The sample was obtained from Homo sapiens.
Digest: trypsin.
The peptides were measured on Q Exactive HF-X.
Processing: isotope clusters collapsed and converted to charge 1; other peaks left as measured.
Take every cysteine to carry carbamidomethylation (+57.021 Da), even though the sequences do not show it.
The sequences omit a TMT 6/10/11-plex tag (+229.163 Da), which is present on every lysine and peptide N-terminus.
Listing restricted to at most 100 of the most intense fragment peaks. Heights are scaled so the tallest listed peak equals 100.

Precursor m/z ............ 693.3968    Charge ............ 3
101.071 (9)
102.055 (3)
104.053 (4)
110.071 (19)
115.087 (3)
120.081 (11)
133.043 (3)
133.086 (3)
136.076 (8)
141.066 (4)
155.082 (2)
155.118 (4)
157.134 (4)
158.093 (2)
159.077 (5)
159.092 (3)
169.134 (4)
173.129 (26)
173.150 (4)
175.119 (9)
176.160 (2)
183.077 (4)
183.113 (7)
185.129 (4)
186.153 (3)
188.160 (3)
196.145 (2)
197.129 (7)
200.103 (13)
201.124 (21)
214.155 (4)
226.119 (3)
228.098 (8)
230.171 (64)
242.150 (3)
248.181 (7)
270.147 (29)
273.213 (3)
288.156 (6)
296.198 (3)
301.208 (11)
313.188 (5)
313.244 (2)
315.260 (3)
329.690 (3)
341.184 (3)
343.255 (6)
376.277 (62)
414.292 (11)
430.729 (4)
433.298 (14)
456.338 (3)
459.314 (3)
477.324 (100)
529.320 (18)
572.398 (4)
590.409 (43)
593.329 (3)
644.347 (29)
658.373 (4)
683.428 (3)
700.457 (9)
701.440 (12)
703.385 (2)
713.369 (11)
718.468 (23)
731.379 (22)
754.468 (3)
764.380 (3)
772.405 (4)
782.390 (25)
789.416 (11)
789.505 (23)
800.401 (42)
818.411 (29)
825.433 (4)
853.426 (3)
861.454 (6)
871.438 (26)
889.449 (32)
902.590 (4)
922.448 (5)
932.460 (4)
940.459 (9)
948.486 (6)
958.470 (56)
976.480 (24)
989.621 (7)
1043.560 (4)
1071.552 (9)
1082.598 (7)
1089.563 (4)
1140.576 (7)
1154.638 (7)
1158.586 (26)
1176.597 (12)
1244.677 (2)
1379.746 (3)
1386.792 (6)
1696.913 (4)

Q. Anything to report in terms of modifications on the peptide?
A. None.

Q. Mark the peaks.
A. {"imm(Q)": 101.071, "int. SA-H2O": 141.066, "int. LA-CO": 157.134, "int. SA": 159.077, "int. SI-CO": 173.129, "int. SI-H2O": 183.113, "int. LA": 185.129, "int. AQ": 200.103, "int. SI": 201.124, "int. QL-CO": 214.155, "intact tag": 230.171, "int. QL": 242.150, "int. SIS-H2O": 270.147, "a1": 273.213, "int. SIS": 288.156, "b1": 301.208, "int. LAQ": 313.188, "y1": 376.277, "b2": 414.292, "y2-H2O": 459.314, "y2": 477.324, "b3": 529.320, "y3-H2O": 572.398, "y3": 590.409, "y15^3": 593.329, "b4": 644.347, "y4-H2O": 700.457, "y4-NH3": 701.440, "a5": 703.385, "b5-H2O": 713.369, "y4": 718.468, "b5": 731.379, "y5": 789.505, "b6-H2O": 800.401, "b6": 818.411, "a7": 861.454, "b7-H2O": 871.438, "b7": 889.449, "y6": 902.590, "a8": 948.486, "b8-H2O": 958.470, "b8": 976.480, "y7": 989.621, "b9-H2O": 1071.552, "b9": 1089.563, "b10-H2O": 1158.586, "b10": 1176.597}

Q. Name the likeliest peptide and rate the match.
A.
  AIDDSSASISLAQLTK | high, 99%